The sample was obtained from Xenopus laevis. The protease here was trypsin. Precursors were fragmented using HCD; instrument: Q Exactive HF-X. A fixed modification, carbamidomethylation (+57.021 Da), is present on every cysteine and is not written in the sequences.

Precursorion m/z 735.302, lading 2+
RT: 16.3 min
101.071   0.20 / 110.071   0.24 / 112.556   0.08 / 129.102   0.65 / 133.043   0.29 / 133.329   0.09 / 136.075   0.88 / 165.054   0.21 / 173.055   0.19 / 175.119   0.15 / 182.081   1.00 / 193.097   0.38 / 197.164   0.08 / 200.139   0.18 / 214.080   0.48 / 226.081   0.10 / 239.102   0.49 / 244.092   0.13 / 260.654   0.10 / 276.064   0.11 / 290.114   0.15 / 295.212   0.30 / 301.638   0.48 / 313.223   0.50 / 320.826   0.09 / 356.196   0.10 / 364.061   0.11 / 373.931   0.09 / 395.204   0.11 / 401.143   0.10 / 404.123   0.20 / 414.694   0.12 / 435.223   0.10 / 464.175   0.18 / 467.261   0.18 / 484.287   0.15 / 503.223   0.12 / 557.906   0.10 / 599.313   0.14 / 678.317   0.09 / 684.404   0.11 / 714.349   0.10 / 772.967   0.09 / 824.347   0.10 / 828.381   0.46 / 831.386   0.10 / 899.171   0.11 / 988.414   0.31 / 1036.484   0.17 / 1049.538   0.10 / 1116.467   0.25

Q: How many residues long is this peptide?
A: 13 residues.

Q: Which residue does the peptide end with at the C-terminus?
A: Y (tyrosine).

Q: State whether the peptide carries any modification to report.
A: No modification to report.

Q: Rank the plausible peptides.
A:
#1 KAIGNDNDCQDGY, probability 99%

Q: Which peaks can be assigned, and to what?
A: 101.071 imm Q | 133.043 imm C(cam) | 136.075 imm Y | 173.055 int DG | 182.081 y1 | 200.139 b2 | 239.102 y2 | 244.092 int QD | 276.064 int DC | 295.212 b3-H2O | 313.223 b3 | 401.143 int GNDN | 404.123 int DCQ | 414.694 b8²⁺ | 464.175 y4-H2O | 467.261 b5-NH3 | 484.287 b5 | 599.313 b6 | 828.381 b8 | 988.414 b9 | 1116.467 b10

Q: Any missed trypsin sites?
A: 1 in total, after K1.

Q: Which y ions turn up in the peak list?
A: y1 and y2.

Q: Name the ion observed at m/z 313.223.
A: The peak at m/z 313.223 belongs to b3, i.e. the first 3 residues (KAI), charge 1+.

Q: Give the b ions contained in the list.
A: b2, b3, b5, b6, b8, b9 and b10.